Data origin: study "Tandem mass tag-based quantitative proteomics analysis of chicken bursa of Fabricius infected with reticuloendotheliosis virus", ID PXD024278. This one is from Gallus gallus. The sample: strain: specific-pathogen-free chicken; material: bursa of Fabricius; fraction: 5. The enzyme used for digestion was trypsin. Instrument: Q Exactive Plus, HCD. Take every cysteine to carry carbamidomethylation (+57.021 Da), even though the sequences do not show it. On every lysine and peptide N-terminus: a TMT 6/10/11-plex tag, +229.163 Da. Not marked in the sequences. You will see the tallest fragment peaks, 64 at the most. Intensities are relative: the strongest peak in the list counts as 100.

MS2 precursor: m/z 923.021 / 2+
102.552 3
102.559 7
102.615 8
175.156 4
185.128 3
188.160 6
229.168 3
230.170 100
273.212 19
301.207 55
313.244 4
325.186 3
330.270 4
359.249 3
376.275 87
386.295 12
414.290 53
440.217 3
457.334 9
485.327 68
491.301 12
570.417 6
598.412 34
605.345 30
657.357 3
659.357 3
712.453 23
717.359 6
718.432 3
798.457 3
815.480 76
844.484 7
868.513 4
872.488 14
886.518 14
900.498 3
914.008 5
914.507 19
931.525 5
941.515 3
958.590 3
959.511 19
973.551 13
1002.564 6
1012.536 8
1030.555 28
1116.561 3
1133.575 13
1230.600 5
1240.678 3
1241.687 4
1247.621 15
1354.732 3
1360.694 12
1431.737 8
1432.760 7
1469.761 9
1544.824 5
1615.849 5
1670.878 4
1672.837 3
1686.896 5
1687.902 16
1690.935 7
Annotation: 376.28 y1 +K, 491.30 y2 +D, 605.35 y3 +N, 718.43 y4 +I, 815.48 y5 +P, 886.52 y6 +A, 973.55 y7 +S, 1133.58 y8 +C, 1247.62 y9 +N, 1360.69 y10 +L, 1431.74 y11 +A, 1544.82 y12 +L, 301.21 b1 +A, 414.29 b2 +L, 485.33 b3 +A, 598.41 b4 +L, 712.45 b5 +N, 872.49 b6 +C, 959.51 b7 +S, 1030.56 b8 +A, 1240.68 b10 +PI, 1354.73 b11 +N, 1469.76 b12 +D, 359.25 y1-NH3, 798.46 y5-NH3, 868.51 y6-H2O, 1116.56 y8-NH3, 1230.60 y9-NH3, 941.52 b7-H2O, 1012.54 b8-H2O, 273.21 a1, 386.30 a2, 457.33 a3, 570.42 a4, 844.48 a6, 931.53 a7, 1002.56 a8, 914.01 p-H2O++, 914.51 p-NH3++, 185.13 int LA, 325.19 int PIN, 230.17 intact tag, 1241.69 b10 iso1
Possible identities:
1. ALALNCSAPINDK (99%)
Intensity explained: 88%
Backbone bonds with an ion: 12 of 12
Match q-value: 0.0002
Protein match: E3 ubiquitin-protein ligase UHRF (UHRF1, A0A8V1AJ28)
Location: 557-569
Taxon: Gallus gallus
Measured neutral mass: 1844.027 Da